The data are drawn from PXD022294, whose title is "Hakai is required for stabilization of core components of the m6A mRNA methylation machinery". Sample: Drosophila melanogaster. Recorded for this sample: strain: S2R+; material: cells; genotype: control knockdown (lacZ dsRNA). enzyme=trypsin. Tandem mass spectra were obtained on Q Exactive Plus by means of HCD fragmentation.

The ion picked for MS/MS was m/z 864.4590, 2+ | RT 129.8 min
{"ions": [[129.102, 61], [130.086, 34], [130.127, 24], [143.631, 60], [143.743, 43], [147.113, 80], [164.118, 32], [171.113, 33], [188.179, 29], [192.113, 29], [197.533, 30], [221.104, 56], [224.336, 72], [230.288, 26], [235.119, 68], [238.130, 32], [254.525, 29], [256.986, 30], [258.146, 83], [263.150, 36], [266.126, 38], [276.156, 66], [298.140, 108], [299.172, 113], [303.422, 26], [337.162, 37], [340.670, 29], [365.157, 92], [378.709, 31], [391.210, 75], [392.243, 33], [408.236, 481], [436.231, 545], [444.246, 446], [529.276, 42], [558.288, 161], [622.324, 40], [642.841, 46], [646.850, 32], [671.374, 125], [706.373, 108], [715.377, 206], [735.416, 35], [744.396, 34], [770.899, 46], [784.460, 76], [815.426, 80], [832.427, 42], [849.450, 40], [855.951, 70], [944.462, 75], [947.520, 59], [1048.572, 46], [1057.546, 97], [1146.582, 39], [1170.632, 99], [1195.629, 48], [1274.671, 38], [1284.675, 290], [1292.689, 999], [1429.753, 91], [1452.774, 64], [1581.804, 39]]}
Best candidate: VAQHPFTYILNPAEK
Match confidence: 99%
Mods: none | Formula: C81H122N20O22 | Error: -0.5 ppm | Matched intensity: 83% | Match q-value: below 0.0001 | From protein: Tripeptidyl-peptidase 2 (TppII, Q9V6K1) | Species: Drosophila melanogaster | Stretches of unproven order: V1-A2, P12-A13
Assignments:
| m/z | ion |
|---|---|
| 129.102 | y1-18 |
| 130.086 | y1-17 |
| 147.113 | y1 |
| 171.113 | b2 |
| 235.119 | internal-HP |
| 238.130 | internal-QH-28 |
| 258.146 | y2-18 |
| 266.126 | internal-QH |
| 276.156 | y2 |
| 298.140 | internal-PAE |
| 299.172 | b3 |
| 337.162 | internal-AQH |
| 408.236 | a4 |
| 436.231 | b4 |
| 444.246 | y4 |
| 529.276 | b9^2 |
| 558.288 | y5 |
| 622.324 | internal-PFTYI |
| 642.841 | b11^2 |
| 646.850 | y11^2 |
| 671.374 | y6 |
| 706.373 | y12-18^2 |
| 715.377 | y12^2 |
| 770.899 | y13-17^2 |
| 784.460 | y7 |
| 855.951 | parent-17^2 |
| 944.462 | b8 |
| 947.520 | y8 |
| 1048.572 | y9 |
| 1057.546 | b9 |
| 1170.632 | b10 |
| 1195.629 | y10 |
| 1274.671 | y11-18 |
| 1284.675 | b11 |
| 1292.689 | y11 |
| 1429.753 | y12 |
| 1452.774 | b13 |
| 1581.804 | b14 |